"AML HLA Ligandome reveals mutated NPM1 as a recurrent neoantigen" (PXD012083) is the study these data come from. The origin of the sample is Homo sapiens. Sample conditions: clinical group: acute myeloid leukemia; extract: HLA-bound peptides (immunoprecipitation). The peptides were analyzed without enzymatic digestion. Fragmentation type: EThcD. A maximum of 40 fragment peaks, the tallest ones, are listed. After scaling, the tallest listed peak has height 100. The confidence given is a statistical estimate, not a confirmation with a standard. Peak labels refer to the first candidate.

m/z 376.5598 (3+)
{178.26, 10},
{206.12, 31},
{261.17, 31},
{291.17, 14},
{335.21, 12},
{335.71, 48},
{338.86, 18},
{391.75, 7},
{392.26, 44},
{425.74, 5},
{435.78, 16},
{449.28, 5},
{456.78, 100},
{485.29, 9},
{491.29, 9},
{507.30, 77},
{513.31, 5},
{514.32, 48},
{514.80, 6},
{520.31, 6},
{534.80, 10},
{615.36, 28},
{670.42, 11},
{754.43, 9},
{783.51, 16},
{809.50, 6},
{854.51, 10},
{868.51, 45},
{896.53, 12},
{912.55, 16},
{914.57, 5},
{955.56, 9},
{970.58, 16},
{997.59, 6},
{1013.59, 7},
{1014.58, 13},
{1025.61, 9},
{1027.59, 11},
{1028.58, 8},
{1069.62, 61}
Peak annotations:
- 261.17: c2
- 335.71: c5 2+
- 392.26: c6 2+
- 456.78: c7 2+
- 507.30: c8 2+
- 514.32: c4
- 615.36: z5
- 670.42: c5
- 783.51: c6
- 868.51: z7
- 912.55: c7
- 1013.59: c8
First choice: SRRPRLETI
Conf.: 99%
Monoisotopic mass: 1126.6571 Da | Share of listed intensity explained: 58% | Cleavages seen: 6 of 8 | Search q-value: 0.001 | Stretches of unproven order: S1-R2, R3-P4